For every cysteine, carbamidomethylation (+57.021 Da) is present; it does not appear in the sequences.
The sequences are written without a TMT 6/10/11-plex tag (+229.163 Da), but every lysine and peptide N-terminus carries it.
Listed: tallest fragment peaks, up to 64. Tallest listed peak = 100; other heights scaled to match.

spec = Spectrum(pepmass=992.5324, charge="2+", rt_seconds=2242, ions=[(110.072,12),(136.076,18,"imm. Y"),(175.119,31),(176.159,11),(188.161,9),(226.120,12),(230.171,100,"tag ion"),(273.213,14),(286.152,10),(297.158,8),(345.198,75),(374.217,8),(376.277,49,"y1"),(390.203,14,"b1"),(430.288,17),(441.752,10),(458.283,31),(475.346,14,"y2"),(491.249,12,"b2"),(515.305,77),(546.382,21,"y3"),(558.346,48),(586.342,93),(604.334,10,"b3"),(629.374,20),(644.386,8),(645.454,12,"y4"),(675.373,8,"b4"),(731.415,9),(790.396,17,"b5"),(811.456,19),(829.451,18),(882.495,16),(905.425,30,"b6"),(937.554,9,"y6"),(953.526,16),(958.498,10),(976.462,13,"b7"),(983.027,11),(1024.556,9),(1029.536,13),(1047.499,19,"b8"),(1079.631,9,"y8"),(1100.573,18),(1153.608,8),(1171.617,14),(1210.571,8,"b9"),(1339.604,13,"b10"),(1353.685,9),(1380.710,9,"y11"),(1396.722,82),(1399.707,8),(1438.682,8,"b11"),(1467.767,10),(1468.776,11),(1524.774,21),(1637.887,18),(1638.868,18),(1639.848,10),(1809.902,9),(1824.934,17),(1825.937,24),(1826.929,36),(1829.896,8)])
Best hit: CTLADDAAYEVAVK (confidence 99%)
Mods: only the fixed ones; Monoisotopic mass: 1983.0389 Da; Precursor mass error: +5.7 ppm; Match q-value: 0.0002; Protein match: Myosin-binding protein C, fast-type (MYBPC2, Q14324); Protein's organism: Homo sapiens
Probable co-eluting peptide: DLGAPQAAAEAELAAAQR/2 at m/z 991.54, with y1 (175.119), y3 (374.217), b2 (458.283), b3 (515.305), b4 (586.342), y6 (629.374), b6 (811.456), y8 (829.451), b7 (882.495), b8 (953.526), y9 (958.498), y10 (1029.536), y11 (1100.573), b10 (1153.608), b12 (1353.685), y14 (1396.722), y16 (1524.774)

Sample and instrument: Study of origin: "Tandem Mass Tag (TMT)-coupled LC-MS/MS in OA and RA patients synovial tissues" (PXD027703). The biological source of the sample is Homo sapiens. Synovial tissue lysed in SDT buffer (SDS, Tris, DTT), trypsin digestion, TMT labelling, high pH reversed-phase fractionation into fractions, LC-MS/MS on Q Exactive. Sample conditions: run type: fraction series; material: synovial tissue; mixed groups: rheumatoid arthritis pools and osteoarthritis pools; extract: high pH reversed-phase peptide fraction. Proteins were subjected to digestion with trypsin. Instrument: Q Exactive, HCD.